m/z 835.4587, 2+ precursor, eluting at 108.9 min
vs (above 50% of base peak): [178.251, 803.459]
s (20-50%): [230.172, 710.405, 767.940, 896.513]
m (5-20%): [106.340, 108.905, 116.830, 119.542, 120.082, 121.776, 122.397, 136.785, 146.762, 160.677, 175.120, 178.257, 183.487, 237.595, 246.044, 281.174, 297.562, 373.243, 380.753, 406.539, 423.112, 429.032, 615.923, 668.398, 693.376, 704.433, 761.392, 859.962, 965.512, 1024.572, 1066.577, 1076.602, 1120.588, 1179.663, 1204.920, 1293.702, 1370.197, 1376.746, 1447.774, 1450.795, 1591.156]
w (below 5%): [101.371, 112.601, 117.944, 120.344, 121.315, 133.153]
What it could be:
- [+229.1629]-M[+15.9949]NLQLDQIFFR | confident
Calculated monoisotopic mass: 1668.8861 Da
Mass error: +10.1 ppm
Intensity explained: 38%
Bonds covered: 5 of 10
Protein match: Geranylgeranyl pyrophosphate synthase-like protein (Dhaf_0098, B8FY62)
Protein positions: 1-11
Measured neutral mass: 1668.903 Da
Residues whose order the peaks leave open: Q4-D6, Q7-F10
Matched peaks:
ion	m/z
immonium F	120.082
y1	175.120
intact tag	230.172
b4-CH4SO	668.398
y5-NH3	693.376
y5	710.405
prec-CH4SO^2+	803.459
b6-CH4SO	896.513
b7-CH4SO	1024.572
y8	1066.577
y9	1179.663
y10	1293.702

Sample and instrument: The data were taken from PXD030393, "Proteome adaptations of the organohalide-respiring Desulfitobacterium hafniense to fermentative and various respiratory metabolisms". The specimen is from Desulfitobacterium hafniense DCB-2. Sample conditions: strain: DCB-2; material: cells; extract: OFF-Gel peptide fraction; fraction: 05. Digestion enzyme: trypsin. Instrument = Orbitrap Fusion Lumos; fragmentation = HCD.